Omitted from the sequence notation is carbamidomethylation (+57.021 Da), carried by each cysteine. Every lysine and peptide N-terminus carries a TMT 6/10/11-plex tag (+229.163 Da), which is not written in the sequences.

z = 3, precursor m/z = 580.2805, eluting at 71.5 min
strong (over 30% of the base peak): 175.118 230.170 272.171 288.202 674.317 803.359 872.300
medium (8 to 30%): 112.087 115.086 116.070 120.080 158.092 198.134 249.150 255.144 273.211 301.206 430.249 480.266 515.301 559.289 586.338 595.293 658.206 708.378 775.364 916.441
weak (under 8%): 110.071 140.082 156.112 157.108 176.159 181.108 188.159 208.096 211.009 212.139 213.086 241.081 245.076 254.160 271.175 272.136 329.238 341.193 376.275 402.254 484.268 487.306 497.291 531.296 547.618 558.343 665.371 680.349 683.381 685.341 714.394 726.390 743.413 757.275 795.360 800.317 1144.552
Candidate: VGEAQETTEEFNR
Estimated confidence: 90%
Chemical formula: C70[13C]4H116N19[15N]O28; From protein: Cyclin-D1-binding protein 1 (CCNDBP1, O95273); Neutral mass: 1737.820 Da
Fragment annotation: 175.118 [y1] | 795.360 [y6] | 329.238 [b1] | 515.301 [b3] | 586.338 [b4] | 714.394 [b5] | 157.108 [y1-H2O] | 158.092 [y1-NH3] | 272.136 [y2-NH3] | 497.291 [b3-H2O] | 487.306 [a3] | 558.343 [a4] | 112.087 [immonium R-NH3] | 120.080 [immonium F] | 230.170 [cleaved tag]

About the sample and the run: Origin (species): Homo sapiens. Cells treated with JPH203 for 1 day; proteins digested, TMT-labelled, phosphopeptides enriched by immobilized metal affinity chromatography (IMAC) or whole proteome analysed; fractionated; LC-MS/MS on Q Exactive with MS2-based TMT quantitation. Sample conditions: strain: KKU-100; material: biliary tract cancer cells; extract: whole proteome. Proteolytic enzyme: trypsin. MS instrument: Q Exactive.